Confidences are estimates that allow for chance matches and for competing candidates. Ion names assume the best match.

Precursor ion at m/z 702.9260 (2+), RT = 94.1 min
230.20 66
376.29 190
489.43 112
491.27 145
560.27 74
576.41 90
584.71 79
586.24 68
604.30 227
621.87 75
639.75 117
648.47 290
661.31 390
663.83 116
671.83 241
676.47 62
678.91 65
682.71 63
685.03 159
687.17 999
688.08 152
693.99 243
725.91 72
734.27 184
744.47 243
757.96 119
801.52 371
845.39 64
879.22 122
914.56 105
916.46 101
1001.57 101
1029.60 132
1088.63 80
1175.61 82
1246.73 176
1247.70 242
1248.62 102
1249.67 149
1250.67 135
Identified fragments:
m/z 661.31: b5
m/z 801.52: y6
m/z 693.99: prec-18^2
m/z 744.47: y5
m/z 604.30: b4
m/z 376.29: y1
m/z 491.27: b3
m/z 1029.60: b9
m/z 489.43: y2
m/z 914.56: y7
m/z 1001.57: y8
m/z 916.46: b8
m/z 576.41: a4
m/z 1088.63: y9
m/z 560.27: y3
m/z 586.24: b4-18
m/z 845.39: b7
Candidate peptides:
#1 (+229.16)-SSSLGPSALK(+229.16) (confident)
Modified residues: a TMT 6/10/11-plex tag on the N-terminus and a TMT 6/10/11-plex tag on K10
Elemental formula: C56[13C]8H111N13[15N]2O19
Theoretical neutral mass: 1403.8390 Da
Explained intensity: 41%
Bonds covered: 8 of 9
From protein: DNA/RNA-binding protein KIN17 (Kin, Q8K339)
Taxon: Mus musculus

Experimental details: Source species: Mus musculus. Peptides were produced with trypsin as the protease. These are CID spectra acquired on Orbitrap Fusion Lumos. Low-resolution MS/MS; allow 0.5 m/z on fragment masses.